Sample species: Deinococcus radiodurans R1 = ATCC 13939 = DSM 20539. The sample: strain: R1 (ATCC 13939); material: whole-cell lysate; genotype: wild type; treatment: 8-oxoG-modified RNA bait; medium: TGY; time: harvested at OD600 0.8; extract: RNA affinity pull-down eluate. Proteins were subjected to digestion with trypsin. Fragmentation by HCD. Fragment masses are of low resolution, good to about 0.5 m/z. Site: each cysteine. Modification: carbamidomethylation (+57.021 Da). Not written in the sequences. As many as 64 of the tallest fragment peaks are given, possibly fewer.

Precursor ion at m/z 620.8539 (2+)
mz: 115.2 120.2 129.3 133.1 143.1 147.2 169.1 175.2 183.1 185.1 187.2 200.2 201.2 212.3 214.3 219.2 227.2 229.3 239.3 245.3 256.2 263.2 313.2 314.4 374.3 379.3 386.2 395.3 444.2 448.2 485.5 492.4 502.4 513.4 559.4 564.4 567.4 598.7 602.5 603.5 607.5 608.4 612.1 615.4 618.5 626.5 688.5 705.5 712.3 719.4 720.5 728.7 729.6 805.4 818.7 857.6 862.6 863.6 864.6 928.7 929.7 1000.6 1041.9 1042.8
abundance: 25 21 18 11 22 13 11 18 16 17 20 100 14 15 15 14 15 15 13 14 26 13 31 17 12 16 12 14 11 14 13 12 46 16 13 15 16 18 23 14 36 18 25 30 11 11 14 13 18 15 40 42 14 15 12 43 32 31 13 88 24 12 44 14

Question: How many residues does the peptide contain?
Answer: A total of 12 residues.

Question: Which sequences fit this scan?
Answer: AQIAELLGAAQR
Match confidence: 0.99

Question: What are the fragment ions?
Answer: y1+ at 175.2, b2-NH3+ at 183.1, b2+ at 200.2, b3+ at 313.2, y3+ at 374.3, y5+ at 502.4, b5+ at 513.4, prec-H2O++ at 612.1, y6+ at 615.4, b6+ at 626.5, y7+ at 728.7, y7+ M+1 at 729.6, y8+ at 857.6, y9+ at 928.7, y9+ M+1 at 929.7, y10+ at 1041.9, y10+ M+1 at 1042.8

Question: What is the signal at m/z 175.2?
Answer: m/z 175.2 is assigned as y1+, that is, the last residue (R), charge 1+.

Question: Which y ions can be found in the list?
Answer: y1, y3, y5, y6, y7, y8, y9 and y10.